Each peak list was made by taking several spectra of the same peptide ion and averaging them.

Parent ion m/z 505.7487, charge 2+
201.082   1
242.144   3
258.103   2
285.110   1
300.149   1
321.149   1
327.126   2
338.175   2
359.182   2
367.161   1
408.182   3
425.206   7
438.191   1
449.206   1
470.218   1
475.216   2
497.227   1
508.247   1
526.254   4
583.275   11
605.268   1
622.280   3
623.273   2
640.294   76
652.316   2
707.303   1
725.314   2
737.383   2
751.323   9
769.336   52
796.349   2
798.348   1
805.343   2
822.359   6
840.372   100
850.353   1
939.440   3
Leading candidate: AVAEGGTSYR
P(correct): 99%
Other possibilities: none in contention
Modifications: none
Elemental formula: C42H67N13O16
Calculated monoisotopic mass: 1009.4829 Da
Matched intensity: 92%
Order not shown by the fragments: Y9-R10
Peak labels: 338.175 is y2 +YR | 425.206 is y3 +S | 526.254 is y4 +T | 583.275 is y5 +G | 640.294 is y6 +G | 769.336 is y7 +E | 840.372 is y8 +A | 939.440 is y9 +V | 470.218 is y9^2 | 242.144 is b3 +AVA | 321.149 is y2-NH3 | 408.182 is y3-NH3 | 508.247 is y4-H2O | 622.280 is y6-H2O | 623.273 is y6-NH3 | 751.323 is y7-H2O | 822.359 is y8-H2O | 497.227 is parent-NH3^2 | 201.082 is internal AE | 258.103 is internal AEG | 300.149 is internal VAE

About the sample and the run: The sample derives from Zea mays. Fragmentation: CID.